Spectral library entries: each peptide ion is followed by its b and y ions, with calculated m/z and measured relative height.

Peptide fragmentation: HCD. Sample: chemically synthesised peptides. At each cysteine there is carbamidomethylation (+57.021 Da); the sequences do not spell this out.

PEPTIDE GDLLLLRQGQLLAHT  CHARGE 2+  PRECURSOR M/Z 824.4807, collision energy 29
173.056 : 1 b2,
257.124 : 100 y2,
286.140 : 21 b3,
328.162 : 39 y3,
399.224 : 14 b4,
441.246 : 13 y4,
483.790 : 1 b9^2,
512.308 : 10 b5,
547.819 : 16 b10^2,
554.330 : 6 y5,
568.830 : 2 y10^2,
604.362 : 19 b11^2,
625.372 : 7 y11^2,
625.392 : 7 b6,
660.904 : 5 b12^2,
681.914 : 3 y12^2,
696.422 : 7 b13^2,
738.456 : 36 y13^2,
739.410 : 4 y7,
764.952 : 40 b14^2,
781.493 : 10 b7,
795.970 : 1 y14^2,
867.468 : 3 y8,
909.552 : 4 b8,
966.573 : 4 b9,
1023.569 : 6 y9,
1094.632 : 14 b10,
1136.653 : 7 y10,
1207.716 : 18 b11,
1249.738 : 5 y11,
1320.800 : 31 b12,
1362.822 : 1 y12,
1391.837 : 77 b13

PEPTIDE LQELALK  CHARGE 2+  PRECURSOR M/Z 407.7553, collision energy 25
147.113 : 18 y1,
242.150 : 35 b2,
260.197 : 9 y2,
331.234 : 8 y3,
351.213 : 5 y6^2,
371.193 : 6 b3,
444.318 : 10 y4,
573.361 : 100 y5,
701.419 : 50 y6

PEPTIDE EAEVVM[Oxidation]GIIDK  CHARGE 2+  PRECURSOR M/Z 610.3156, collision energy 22
147.113 : 5 y1,
201.087 : 13 b2,
262.140 : 23 y2,
330.130 : 21 b3,
346.686 : 1 y6^2,
375.224 : 25 y3,
396.220 : 10 y7^2,
429.198 : 12 b4,
445.754 : 13 y8^2,
488.308 : 3 y4,
528.266 : 6 b5,
545.329 : 41 y5,
545.794 : 4 y10^2,
675.302 : 5 b6,
692.365 : 71 y6,
732.323 : 1 b7,
791.433 : 100 y7,
845.407 : 5 b8,
890.502 : 33 y8,
958.491 : 4 b9,
1019.544 : 22 y9,
1073.518 : 1 b10,
1090.581 : 1 y10